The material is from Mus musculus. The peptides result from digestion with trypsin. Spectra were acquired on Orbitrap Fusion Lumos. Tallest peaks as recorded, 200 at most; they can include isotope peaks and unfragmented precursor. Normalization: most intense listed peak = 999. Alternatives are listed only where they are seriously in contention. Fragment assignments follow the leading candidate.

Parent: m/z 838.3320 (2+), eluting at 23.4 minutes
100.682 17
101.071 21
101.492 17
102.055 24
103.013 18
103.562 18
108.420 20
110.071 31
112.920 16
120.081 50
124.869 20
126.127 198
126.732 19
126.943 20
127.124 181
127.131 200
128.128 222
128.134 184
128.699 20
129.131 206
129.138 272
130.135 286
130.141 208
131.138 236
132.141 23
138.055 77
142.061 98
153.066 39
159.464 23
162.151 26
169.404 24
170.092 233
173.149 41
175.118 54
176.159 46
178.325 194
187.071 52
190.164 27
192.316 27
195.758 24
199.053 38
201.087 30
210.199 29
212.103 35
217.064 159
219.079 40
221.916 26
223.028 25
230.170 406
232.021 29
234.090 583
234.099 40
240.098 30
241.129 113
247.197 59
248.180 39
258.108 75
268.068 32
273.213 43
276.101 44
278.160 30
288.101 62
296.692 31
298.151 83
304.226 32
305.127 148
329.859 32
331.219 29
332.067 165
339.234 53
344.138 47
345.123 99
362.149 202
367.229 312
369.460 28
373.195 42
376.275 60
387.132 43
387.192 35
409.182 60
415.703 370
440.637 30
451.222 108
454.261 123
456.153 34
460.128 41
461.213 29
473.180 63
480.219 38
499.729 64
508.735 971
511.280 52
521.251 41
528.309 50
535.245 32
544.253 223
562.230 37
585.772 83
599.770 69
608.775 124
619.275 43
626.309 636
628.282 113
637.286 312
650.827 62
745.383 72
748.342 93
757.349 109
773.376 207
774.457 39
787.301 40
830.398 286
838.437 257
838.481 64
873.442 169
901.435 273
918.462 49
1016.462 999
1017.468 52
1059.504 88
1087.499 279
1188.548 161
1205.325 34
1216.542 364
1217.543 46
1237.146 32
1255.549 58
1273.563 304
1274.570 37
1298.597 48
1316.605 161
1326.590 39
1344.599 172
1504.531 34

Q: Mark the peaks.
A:
| m/z | ion |
|---|---|
| 101.07 | immonium Q |
| 110.07 | immonium H |
| 120.08 | immonium F |
| 126.13 | tag reporter |
| 127.12 | tag reporter |
| 127.13 | tag reporter |
| 128.13 | tag reporter |
| 128.13 | tag reporter |
| 129.13 | tag reporter |
| 129.14 | tag reporter |
| 130.14 | tag reporter |
| 130.14 | tag reporter |
| 131.14 | tag reporter |
| 132.14 | tag reporter+i |
| 187.07 | AD internal |
| 219.08 | AM(+15.99) internal |
| 230.17 | intact tag |
| 258.11 | ADA internal |
| 276.10 | GAM(+15.99) internal |
| 339.23 | a1 |
| 367.23 | b1 |
| 451.22 | b7^2 |
| 454.26 | b2 |
| 499.73 | b8-H2O^2 |
| 508.74 | b8^2 |
| 511.28 | b3 |
| 535.25 | b9-H2O^2 |
| 544.25 | b9^2 |
| 562.23 | y6-H3PO4 |
| 599.77 | b10-NH3^2 |
| 626.31 | b4 |
| 628.28 | b11-NH3^2 |
| 745.38 | a5 |
| 773.38 | b5 |
| 830.40 | b6 |
| 873.44 | a7 |
| 901.44 | b7 |
| 1016.46 | b8 |
| 1017.47 | b8+i |
| 1059.50 | a9 |
| 1087.50 | b9 |
| 1255.55 | b11-NH3 |
| 1326.59 | b12-NH3 |

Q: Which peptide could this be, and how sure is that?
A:
* (+229.16)-HSGDFGADAQGAM(+15.99)S(+79.97) [99%]

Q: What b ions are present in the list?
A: b1, b2, b3, b4, b5, b6, b7, b8 and b9.

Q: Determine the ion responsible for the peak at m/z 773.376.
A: m/z: 773.376 | Ion: b5 | Description: the first 5 residues (HSGDF), charge 1+